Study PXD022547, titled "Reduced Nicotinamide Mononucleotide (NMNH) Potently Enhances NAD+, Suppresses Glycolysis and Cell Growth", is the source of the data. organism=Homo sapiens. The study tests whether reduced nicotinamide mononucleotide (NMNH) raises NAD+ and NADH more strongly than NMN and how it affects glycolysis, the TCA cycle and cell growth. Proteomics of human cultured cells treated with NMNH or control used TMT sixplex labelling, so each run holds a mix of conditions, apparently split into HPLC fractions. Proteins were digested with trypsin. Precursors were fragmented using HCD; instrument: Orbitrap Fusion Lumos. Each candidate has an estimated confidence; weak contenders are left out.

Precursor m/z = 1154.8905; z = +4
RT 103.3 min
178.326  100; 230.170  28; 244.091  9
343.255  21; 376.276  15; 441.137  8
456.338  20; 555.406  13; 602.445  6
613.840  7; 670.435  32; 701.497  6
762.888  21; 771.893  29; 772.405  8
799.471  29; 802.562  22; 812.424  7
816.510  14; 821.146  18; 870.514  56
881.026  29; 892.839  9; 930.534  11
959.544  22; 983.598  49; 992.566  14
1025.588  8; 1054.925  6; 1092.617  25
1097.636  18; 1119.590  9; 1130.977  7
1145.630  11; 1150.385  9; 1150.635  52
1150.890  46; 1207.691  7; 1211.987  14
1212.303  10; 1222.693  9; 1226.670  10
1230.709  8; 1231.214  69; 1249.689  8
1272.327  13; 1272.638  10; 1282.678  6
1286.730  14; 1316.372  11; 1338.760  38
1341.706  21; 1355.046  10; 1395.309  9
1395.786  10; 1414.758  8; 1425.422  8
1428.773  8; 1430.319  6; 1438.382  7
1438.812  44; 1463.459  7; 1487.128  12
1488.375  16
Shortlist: {"(+229.16)-LIVDEAINEDNSVVSLSQPK(+229.16)MDELQLFRGDTVLLK(+229.16)": "confident"}
Bond coverage: 21 of 34
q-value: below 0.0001
Protein match: Transitional endoplasmic reticulum ATPase (VCP, P55072)
Protein positions: 26-60
Species: Homo sapiens
Neutral mass: 4615.533 Da
Peak assignments:
230.170,intact tag
244.091,int. NE
343.255,b1
376.276,y1
456.338,b2
555.406,b3
602.445,y3
670.435,b4
799.471,b5
802.562,y5
816.510,y12^2
821.146,y17^3
870.514,b6
881.026,y13^2
892.839,y19^3
930.534,y20^3
959.544,y21^3
983.598,b7
992.566,y22^3
1025.588,y23^3
1092.617,y25^3
1097.636,b8
1130.977,y26^3
1150.385,prec-18^4
1150.635,prec-17^4
1150.890,prec-17^4 M+1
1211.987,y28^3
1222.693,y17-17^2
1226.670,b9
1231.214,y17^2
1249.689,y29^3
1272.327,b30^3
1286.730,y18-17^2
1316.372,y31^3
1338.760,y19^2
1341.706,b10
1395.309,y20^2
1425.422,y34^3
1428.773,b22^2
1430.319,y21-17^2
1438.812,y21^2
1488.375,y22^2